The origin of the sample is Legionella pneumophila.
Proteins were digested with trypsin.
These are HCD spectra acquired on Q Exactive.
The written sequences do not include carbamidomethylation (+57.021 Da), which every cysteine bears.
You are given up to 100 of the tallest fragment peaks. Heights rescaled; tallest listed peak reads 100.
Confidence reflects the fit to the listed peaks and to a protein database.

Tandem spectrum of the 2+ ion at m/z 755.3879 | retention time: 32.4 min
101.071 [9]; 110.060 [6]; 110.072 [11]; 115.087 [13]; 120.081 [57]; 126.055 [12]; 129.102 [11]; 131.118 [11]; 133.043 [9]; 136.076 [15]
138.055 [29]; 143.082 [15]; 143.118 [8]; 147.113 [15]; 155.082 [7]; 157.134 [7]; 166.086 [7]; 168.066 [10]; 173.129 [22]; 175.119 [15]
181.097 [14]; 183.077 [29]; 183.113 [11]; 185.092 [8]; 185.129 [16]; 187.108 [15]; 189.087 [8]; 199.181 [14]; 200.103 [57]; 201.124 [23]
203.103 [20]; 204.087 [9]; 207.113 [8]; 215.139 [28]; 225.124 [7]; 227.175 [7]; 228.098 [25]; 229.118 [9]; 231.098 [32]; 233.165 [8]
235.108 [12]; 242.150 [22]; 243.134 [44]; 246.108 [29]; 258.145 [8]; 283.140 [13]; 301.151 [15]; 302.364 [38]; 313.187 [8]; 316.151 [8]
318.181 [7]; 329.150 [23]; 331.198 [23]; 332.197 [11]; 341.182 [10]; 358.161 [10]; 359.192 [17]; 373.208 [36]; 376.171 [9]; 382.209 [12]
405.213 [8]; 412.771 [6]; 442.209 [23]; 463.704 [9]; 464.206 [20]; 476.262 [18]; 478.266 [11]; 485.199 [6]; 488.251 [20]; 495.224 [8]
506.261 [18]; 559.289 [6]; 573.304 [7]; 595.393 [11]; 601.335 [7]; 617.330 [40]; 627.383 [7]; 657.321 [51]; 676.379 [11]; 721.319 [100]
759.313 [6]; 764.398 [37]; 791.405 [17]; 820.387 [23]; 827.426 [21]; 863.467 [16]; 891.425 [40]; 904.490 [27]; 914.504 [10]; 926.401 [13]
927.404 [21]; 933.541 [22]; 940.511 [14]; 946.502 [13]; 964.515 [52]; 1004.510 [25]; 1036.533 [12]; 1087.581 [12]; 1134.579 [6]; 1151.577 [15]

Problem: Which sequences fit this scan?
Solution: TSGLFIAVPENSM(ox)K [confident]

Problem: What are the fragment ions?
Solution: 147.113 is y1 +K, 495.224 is y4 +NSM(ox), 721.319 is y6 +PE, 820.387 is y7 +V, 891.425 is y8 +A, 1004.510 is y9 +I, 1151.577 is y10 +F, 189.087 is b2 +TS, 246.108 is b3 +G, 359.192 is b4 +L, 506.261 is b5 +F, 129.102 is y1-H2O, 657.321 is y6-CH4SO, 827.426 is y8-CH4SO, 940.511 is y9-CH4SO, 1087.581 is y10-CH4SO, 228.098 is b3-H2O, 341.182 is b4-H2O, 488.251 is b5-H2O, 601.335 is b6-H2O, 331.198 is a4, 478.266 is a5, 258.145 is internal SGL, 318.181 is internal GLF, 332.197 is internal FIA, 405.213 is internal SGLF, 120.081 is imm F